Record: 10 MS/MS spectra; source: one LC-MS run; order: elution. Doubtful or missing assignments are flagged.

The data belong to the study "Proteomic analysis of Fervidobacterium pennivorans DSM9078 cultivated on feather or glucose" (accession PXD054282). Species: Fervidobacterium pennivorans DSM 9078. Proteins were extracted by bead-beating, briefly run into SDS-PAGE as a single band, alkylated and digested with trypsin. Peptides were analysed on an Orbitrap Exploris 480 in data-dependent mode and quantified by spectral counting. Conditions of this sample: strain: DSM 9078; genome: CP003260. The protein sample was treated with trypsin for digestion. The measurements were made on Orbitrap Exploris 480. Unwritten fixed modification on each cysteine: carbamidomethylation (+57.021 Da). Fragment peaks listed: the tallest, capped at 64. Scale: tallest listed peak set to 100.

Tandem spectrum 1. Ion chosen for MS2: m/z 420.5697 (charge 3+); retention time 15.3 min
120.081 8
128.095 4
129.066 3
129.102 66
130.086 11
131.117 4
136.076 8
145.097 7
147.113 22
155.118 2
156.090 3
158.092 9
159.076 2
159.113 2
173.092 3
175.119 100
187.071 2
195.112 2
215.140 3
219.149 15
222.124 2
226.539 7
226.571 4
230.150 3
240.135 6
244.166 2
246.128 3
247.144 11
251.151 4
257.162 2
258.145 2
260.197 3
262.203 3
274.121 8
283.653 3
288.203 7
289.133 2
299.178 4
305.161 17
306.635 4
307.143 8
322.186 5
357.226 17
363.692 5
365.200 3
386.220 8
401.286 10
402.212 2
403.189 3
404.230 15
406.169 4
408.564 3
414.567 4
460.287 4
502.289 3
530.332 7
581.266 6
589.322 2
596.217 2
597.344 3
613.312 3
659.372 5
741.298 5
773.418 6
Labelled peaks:
y1-NH3	158.092
y1	175.119
a2	230.150
b2-H2O	240.135
b2	258.145
y2	288.203
y3	401.286
prec-H2O+++	414.567
y4	530.332
y5	659.372
y6	773.418
Top candidate: EKTKNEEIIR - 0.98
Modifications: none
Cleavages seen: 7 of 9
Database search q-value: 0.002
Species: Fervidobacterium pennivorans

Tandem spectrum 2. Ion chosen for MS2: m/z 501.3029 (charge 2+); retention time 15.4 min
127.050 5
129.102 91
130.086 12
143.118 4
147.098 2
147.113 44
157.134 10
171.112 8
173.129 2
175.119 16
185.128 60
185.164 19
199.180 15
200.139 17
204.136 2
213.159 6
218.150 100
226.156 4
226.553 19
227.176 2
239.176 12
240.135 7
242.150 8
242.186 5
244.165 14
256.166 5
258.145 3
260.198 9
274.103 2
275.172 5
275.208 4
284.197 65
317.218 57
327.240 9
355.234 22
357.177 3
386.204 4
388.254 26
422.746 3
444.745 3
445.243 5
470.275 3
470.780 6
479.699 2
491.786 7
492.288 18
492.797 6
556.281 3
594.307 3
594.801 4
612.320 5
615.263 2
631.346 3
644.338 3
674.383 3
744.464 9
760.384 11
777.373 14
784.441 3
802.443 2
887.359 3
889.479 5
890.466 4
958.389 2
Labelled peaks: no assignments
Top candidate: no confident match

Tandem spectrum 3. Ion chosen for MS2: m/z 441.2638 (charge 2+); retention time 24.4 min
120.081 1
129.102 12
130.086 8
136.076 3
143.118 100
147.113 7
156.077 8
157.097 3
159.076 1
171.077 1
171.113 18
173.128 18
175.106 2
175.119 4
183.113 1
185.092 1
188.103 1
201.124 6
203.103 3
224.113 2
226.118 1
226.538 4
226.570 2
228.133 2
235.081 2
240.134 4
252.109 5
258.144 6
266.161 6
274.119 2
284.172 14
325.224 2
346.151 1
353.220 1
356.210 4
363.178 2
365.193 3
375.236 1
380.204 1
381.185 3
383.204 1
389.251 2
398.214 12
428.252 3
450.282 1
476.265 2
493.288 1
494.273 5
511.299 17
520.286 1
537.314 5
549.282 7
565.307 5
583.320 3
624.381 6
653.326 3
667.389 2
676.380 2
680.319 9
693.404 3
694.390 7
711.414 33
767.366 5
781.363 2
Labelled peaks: no assignments
Top candidate: no confident match

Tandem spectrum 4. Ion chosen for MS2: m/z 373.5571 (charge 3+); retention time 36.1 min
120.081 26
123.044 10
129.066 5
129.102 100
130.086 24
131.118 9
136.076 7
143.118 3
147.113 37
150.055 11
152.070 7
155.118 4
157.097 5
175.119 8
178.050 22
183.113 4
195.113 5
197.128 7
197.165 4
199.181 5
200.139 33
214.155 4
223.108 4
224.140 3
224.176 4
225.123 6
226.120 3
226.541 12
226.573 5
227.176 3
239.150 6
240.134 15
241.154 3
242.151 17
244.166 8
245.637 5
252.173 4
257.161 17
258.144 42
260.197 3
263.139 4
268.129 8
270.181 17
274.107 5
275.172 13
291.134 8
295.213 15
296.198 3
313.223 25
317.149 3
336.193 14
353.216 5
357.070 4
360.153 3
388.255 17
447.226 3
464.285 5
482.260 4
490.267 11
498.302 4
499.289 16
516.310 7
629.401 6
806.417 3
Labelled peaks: no assignments
Top candidate: unknown

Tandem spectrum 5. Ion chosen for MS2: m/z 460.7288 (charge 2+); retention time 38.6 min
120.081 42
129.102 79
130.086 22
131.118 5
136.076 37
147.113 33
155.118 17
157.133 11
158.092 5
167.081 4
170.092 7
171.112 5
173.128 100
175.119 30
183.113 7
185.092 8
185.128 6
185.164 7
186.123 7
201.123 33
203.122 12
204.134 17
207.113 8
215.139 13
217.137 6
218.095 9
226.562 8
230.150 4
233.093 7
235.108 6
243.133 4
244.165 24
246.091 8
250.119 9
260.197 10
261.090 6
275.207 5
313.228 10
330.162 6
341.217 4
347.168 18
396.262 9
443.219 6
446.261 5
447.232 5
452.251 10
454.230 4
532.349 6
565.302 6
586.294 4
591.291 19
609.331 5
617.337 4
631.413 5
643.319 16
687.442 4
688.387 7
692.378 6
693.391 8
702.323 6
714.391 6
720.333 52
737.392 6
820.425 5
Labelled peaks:
y1-NH3	158.092
a2	173.128
y1	175.119
b2-H2O	183.113
b2	201.123
b3	330.162
y3	347.168
y4-NH3	443.219
y5	591.291
y6-H2O	702.323
y6	720.333
Top candidate: SIEMIGDR - 0.30

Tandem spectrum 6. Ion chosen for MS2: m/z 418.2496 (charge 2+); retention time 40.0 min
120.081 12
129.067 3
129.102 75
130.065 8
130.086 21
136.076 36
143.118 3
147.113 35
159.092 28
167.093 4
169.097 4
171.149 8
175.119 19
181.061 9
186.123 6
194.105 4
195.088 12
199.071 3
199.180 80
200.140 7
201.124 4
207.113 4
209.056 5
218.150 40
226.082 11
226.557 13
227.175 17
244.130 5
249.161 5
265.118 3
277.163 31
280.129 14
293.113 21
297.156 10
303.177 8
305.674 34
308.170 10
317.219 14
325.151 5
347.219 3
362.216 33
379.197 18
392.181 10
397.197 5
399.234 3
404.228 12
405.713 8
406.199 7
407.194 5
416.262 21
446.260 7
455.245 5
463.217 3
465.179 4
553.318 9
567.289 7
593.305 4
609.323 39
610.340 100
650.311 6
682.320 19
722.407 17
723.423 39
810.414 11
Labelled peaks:
y1-H2O	129.102
y1-NH3	130.086
Y immonium	136.076
y1	147.113
a2	199.180
y2-H2O	200.140
y2-NH3	201.124
y2	218.150
b2	227.175
y3	317.219
internal YEV	392.181
internal LYE	406.199
y4	446.260
internal YEVA	463.217
y5	609.323
y6	722.407
Top candidate: LLYEVAK - 0.98
Modifications: none
Cleavages seen: 6 of 6
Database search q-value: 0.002
Species: Fervidobacterium pennivorans

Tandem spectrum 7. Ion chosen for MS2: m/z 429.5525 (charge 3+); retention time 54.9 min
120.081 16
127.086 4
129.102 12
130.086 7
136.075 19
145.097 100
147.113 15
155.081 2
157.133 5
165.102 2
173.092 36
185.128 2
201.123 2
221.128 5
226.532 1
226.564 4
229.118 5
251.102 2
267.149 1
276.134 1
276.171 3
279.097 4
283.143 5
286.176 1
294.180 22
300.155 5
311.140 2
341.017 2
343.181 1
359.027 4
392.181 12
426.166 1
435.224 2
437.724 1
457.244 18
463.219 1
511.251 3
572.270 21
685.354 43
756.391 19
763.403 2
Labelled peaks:
F immonium	120.081
y1-H2O	129.102
y1-NH3	130.086
y1	147.113
a2	221.128
y7-NH3++	437.724
y8-NH3++	511.251
y6	763.403
Top candidate: TFFQLDKEMK - 0.30
Further peaks fit a co-eluting peptide: TALDYFK (2+, m/z 429.22): b2 173.092, b3 286.176, y2 294.180, y3 457.244, y4 572.270, y5 685.354, y6 756.391

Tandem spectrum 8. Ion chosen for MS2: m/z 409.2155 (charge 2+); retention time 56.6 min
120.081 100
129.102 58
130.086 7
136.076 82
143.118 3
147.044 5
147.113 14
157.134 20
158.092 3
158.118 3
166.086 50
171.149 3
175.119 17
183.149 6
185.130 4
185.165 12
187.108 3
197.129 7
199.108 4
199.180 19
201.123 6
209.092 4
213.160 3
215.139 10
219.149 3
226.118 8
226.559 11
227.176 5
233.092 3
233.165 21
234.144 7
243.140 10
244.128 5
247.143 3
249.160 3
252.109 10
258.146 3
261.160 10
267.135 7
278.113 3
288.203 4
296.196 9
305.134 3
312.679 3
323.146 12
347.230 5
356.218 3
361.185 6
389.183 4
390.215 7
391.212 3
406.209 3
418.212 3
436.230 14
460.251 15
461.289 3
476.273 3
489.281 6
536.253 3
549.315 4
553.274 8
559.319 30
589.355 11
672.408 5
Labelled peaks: no assignments
Top candidate: not identified

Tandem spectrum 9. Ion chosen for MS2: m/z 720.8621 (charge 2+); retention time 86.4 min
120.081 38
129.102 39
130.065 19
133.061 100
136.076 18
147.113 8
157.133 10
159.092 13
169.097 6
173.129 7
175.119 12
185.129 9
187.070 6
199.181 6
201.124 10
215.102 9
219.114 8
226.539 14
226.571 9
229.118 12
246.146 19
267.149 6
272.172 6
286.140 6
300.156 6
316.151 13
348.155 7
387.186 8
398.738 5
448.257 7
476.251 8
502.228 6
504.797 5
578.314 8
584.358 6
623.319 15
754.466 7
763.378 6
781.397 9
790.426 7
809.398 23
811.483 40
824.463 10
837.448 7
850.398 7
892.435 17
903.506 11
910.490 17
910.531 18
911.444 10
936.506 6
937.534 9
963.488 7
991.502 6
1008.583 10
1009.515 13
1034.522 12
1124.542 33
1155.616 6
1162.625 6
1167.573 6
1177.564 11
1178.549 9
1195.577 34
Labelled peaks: no assignments
Top candidate: no confident match

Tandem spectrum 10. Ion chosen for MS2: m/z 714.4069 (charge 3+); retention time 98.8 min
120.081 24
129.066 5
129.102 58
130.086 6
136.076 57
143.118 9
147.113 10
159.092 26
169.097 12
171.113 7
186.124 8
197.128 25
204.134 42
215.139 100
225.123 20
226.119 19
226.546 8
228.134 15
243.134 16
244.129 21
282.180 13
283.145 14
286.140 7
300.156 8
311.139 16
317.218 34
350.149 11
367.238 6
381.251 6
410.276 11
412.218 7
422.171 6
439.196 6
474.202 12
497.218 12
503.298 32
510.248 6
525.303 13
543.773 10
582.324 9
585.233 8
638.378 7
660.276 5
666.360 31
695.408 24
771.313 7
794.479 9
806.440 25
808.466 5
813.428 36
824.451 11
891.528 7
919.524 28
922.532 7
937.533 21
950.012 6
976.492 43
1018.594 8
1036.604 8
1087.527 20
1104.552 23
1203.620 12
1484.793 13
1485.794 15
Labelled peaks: no assignments
Top candidate: unknown
Some peaks fit a peptide that may have been co-isolated: ELGLDKPAIVQYFYWLGK (3+, m/z 714.05): y1 147.113, y2 204.134, b2 243.134, b3 300.156, y3 317.218, y4 503.298, y5 666.360, y6 813.428, b8 824.451, b9 937.533, y7 976.492, b10 1036.604, y8 1104.552, y9 1203.620, y12 1484.793